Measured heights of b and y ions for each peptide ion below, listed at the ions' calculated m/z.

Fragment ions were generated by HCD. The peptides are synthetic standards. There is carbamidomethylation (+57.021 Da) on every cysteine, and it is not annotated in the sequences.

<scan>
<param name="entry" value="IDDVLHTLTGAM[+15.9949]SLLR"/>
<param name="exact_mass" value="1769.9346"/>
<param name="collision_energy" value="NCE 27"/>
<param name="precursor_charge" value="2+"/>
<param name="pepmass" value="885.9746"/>
<Mz>175.119 229.118 288.203 344.145 443.214 488.319 556.298 608.329 635.354 664.871 693.357 706.392 714.406 763.413 771.919 794.404 829.433 864.461 907.488 977.545 1008.536 1065.557 1078.593 1215.651 1328.735 1596.830</Mz>
<y>23.63 3.64 9.09 43.63 63.62 7.28 23.63 85.45 7.28 36.35 74.56 10.91 20.00 56.35 49.10 52.73 9.09 74.56 30.91 65.48 21.81 5.45 100.00 79.98 18.18 5.45</y>
<ion>"y1" "b2" "y2" "b3" "b4" "y4" "b5" "y11 2+" "y5" "y12 2+" "b6" "y6" "y13 2+" "y7" "y14 2+" "b7" "y15 2+" "y8" "b8" "y9" "b9" "b10" "y10" "y11" "y12" "b15"</ion>
</scan>

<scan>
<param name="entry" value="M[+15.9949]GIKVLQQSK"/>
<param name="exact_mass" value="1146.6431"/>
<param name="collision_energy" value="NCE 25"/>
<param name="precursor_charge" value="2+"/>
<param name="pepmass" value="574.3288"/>
<Mz>147.113 205.064 234.145 318.148 362.203 393.731 415.758 446.243 457.760 472.300 490.262 500.811 501.276 545.312 603.346 658.396 702.414 786.454 830.509 914.513 943.594 1000.615 1001.545</Mz>
<y>35.01 29.00 68.99 98.00 31.01 4.00 13.00 10.00 21.00 15.00 33.01 5.00 20.00 29.00 64.99 23.00 64.99 27.00 100.00 31.01 9.00 4.00 22.00</y>
<ion>"y1" "b2" "y2" "b3" "y3" "b7 2+" "y7 2+" "b4" "b8 2+" "y8 2+" "y4" "y9 2+" "b9 2+" "b5" "y5" "b6" "y6" "b7" "y7" "b8" "y8" "y9" "b9"</ion>
</scan>

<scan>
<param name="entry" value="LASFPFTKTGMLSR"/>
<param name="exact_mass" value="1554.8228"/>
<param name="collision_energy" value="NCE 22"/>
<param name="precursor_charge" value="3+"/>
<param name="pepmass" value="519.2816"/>
<Mz>185.128 272.160 419.229 520.781 563.297 569.308 642.842 664.345 686.358 721.877</Mz>
<y>24.00 4.00 1.00 2.00 3.00 54.00 10.00 2.00 100.00 30.00</y>
<ion>"b2" "b3" "b4" "y9 2+" "y5" "y10 2+" "y11 2+" "y6" "y12 2+" "y13 2+"</ion>
</scan>

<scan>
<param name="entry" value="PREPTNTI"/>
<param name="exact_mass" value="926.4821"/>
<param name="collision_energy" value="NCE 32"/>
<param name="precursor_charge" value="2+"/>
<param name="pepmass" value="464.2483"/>
<Mz>132.102 233.150 240.632 254.161 291.156 347.193 348.177 383.204 398.701 480.257 545.293 581.304 695.347 796.395</Mz>
<y>34.01 30.00 1.00 34.01 3.00 1.00 4.00 45.00 10.00 5.00 2.00 43.99 100.00 31.01</y>
<ion>"y1" "y2" "b4 2+" "b2" "b5 2+" "y3" "b6 2+" "b3" "b7 2+" "b4" "y5" "b5" "b6" "b7"</ion>
</scan>

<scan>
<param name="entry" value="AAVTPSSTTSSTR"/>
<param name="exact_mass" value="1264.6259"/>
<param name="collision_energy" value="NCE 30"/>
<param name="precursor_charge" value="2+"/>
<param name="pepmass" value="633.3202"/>
<Mz>143.081 175.119 242.150 343.198 450.231 462.225 512.749 551.278 652.326 739.358 826.390 923.443 1024.491 1123.559</Mz>
<y>7.00 2.00 22.00 24.00 1.00 47.00 22.00 3.00 5.00 7.00 10.00 100.00 20.00 3.00</y>
<ion>"b2" "y1" "b3" "b4" "y4" "y9 2+" "y10 2+" "y5" "y6" "y7" "y8" "y9" "y10" "y11"</ion>
</scan>

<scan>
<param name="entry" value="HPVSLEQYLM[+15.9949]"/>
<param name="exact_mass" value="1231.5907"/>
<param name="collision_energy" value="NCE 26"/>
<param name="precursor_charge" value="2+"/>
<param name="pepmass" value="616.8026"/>
<Mz>166.053 235.119 279.137 334.187 396.206 442.201 477.738 570.259 663.346 791.405 954.468 1067.552</Mz>
<y>100.00 4.00 52.00 4.00 10.00 11.00 17.00 4.00 11.00 50.00 89.01 85.99</y>
<ion>"y1" "b2" "y2" "b3" "b7 2+" "y3" "b8 2+" "y4" "b6" "b7" "b8" "b9"</ion>
</scan>

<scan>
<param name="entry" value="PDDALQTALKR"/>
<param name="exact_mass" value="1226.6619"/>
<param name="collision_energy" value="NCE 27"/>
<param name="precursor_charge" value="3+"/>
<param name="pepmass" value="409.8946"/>
<Mz>175.119 208.653 213.087 244.171 294.695 303.214 328.114 358.724 399.151 415.266 416.298 450.785 487.335 508.298 512.235 565.812 588.383 640.294 716.441 741.341 829.525 900.562</Mz>
<y>25.00 4.00 18.99 11.00 17.00 20.00 30.00 10.00 70.02 18.01 54.00 22.00 60.01 39.99 37.99 81.01 100.00 9.00 35.01 2.00 7.00 2.00</y>
<ion>"y1" "y3 2+" "b2" "y4 2+" "y5 2+" "y2" "b3" "y6 2+" "b4" "y7 2+" "y3" "y8 2+" "y4" "y9 2+" "b5" "y10 2+" "y5" "b6" "y6" "b7" "y7" "y8"</ion>
</scan>

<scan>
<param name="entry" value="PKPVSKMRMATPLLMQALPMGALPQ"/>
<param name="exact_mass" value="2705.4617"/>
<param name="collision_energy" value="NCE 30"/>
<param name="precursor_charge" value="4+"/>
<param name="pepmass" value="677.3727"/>
<Mz>147.076 226.155 244.129 357.213 442.246 479.940 517.635 561.315 604.002 614.339 627.681 665.375 713.365 719.407 775.949 826.449 841.469 905.499 941.017 997.559 1175.635</Mz>
<y>13.00 15.00 100.00 4.00 11.00 2.00 6.00 4.00 7.00 2.00 8.00 2.00 18.99 14.00 30.00 2.00 12.00 8.00 18.99 13.00 3.00</y>
<ion>"y1" "b2" "y2" "y3" "b12 3+" "b13 3+" "b14 3+" "b15 3+" "b16 3+" "b11 2+" "b17 3+" "b18 3+" "y7" "b13 2+" "b14 2+" "y8" "b15 2+" "b16 2+" "b17 2+" "b18 2+" "b22 2+"</ion>
</scan>

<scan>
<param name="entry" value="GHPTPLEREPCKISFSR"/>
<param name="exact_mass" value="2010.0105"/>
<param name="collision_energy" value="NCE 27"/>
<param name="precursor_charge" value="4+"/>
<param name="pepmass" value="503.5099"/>
<Mz>175.119 195.088 409.219 496.251 497.761 505.929 509.259 540.284 573.966 606.317 609.336 637.801 640.332 701.848 704.854 761.396 809.922 860.446</Mz>
<y>1.00 81.01 5.00 29.00 5.00 5.00 3.00 60.99 12.00 100.00 12.00 9.00 3.00 5.00 7.00 4.00 99.02 9.00</y>
<ion>"y1" "b2" "y3" "y4" "y8 2+" "b13 3+" "b9 2+" "y13 3+" "y14 3+" "y15 3+" "y5" "b11 2+" "y10 2+" "b12 2+" "y11 2+" "y12 2+" "y13 2+" "y14 2+"</ion>
</scan>

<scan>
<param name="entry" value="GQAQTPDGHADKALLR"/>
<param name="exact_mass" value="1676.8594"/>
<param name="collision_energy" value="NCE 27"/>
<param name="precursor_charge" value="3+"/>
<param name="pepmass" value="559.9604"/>
<Mz>175.119 186.087 257.124 385.183 472.324 486.231 490.785 596.825 600.419 647.349 711.378 715.446 746.897 786.483 980.564 1192.643</Mz>
<y>2.00 37.01 12.00 2.00 1.00 3.00 9.00 58.98 3.00 52.98 23.00 1.00 100.00 2.00 2.00 3.00</y>
<ion>"y1" "b2" "b3" "b4" "y4" "b5" "y9 2+" "y11 2+" "y5" "y12 2+" "y13 2+" "y6" "y14 2+" "y7" "y9" "y11"</ion>
</scan>

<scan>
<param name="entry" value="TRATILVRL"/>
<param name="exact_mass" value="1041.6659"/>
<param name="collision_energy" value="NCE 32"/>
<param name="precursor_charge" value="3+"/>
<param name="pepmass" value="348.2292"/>
<Mz>132.102 258.156 288.203 329.193 387.271 430.241 500.355 543.325 613.440</Mz>
<y>5.00 10.00 12.00 8.00 100.00 62.99 68.99 18.99 4.00</y>
<ion>"y1" "b2" "y2" "b3" "y3" "b4" "y4" "b5" "y5"</ion>
</scan>